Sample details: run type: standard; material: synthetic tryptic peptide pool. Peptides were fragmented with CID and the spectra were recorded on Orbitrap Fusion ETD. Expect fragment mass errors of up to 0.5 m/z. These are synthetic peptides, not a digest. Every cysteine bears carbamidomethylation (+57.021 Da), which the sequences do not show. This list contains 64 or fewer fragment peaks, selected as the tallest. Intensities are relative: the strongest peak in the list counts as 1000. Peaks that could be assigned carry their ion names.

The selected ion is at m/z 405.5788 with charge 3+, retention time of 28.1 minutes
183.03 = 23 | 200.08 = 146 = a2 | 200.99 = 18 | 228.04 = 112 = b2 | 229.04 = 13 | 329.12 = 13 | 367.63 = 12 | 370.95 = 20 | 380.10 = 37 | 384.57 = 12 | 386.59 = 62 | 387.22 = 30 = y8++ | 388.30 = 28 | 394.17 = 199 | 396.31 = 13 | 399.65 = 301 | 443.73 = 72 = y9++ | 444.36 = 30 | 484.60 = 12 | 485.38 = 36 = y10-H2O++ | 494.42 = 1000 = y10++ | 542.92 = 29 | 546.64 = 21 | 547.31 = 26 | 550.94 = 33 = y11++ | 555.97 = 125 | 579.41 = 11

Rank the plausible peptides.
NLTIRAGALTGK 0.99

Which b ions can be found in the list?
b2.

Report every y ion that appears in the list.
y8, y9, y10 and y11.

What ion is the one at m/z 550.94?
The m/z 550.94 peak is y11++, meaning the last 11 residues (LTIRAGALTGK), charge 2+.